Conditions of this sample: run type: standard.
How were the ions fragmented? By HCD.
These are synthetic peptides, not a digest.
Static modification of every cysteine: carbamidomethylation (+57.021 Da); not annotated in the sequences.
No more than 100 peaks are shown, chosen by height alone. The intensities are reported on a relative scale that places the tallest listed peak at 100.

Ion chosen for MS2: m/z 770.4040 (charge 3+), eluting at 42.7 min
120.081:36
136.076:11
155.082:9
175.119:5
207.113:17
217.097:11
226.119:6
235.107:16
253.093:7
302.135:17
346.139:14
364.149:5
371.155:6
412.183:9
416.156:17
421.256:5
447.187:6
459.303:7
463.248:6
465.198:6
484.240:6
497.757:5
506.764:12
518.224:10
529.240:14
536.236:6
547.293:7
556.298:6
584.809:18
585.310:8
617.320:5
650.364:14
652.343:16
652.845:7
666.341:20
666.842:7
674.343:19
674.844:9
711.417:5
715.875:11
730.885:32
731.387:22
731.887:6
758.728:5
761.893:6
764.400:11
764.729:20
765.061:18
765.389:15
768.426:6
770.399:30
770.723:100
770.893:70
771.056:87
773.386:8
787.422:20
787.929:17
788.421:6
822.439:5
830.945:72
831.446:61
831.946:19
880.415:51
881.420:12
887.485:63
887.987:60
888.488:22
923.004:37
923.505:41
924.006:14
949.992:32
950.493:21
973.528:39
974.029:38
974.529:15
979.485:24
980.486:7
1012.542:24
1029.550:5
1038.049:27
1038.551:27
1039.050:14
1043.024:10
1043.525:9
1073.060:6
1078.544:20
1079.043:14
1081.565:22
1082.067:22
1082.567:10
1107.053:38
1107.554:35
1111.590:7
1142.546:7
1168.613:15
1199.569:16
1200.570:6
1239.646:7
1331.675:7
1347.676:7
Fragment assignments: y4 = 459.303, y11++ = 617.320, y12 = 1347.676, y12++ = 674.343, y13++ = 730.885, y14++ = 787.422, y15++ = 830.945, y16++ = 887.485, y17++ = 923.004, y18++ = 973.528, y19++ = 1038.049, y20++ = 1081.565, b2 = 235.107, b3 = 364.149, b4 = 465.198, b5 = 536.236, b2-H2O = 217.097, b3-H2O = 346.139, b4-H2O = 447.187, b5-H2O = 518.224, a2 = 207.113, precursor-H2O+++ = 764.400, precursor-NH3+++ = 764.729, precursor+++ = 770.399, ETA internal = 302.135, Imm-F = 120.081, y12++ iso1 = 674.844, y13++ iso1 = 731.387, y13++ iso2 = 731.887, precursor-NH3+++ iso1 = 765.061, precursor-NH3+++ iso2 = 765.389, y14++ iso1 = 787.929, y15++ iso1 = 831.446, y15++ iso2 = 831.946, y16++ iso1 = 887.987, y16++ iso2 = 888.488, y17++ iso1 = 923.505, y17++ iso2 = 924.006, y18++ iso1 = 974.029, y18++ iso2 = 974.529, y19++ iso1 = 1038.551, y19++ iso2 = 1039.050, y20++ iso1 = 1082.067, y20++ iso2 = 1082.567
Ranked matches:
1. FSETALSILNSCQASQLGVRK [high, 99%]
Modified residues: only the fixed ones; Calculated mass: 2308.1845 Da; Precursor error: +2.4 ppm; Intensity explained: 52%; Backbone bonds with an ion: 11 of 20; Precursor neutral mass: 2308.190 Da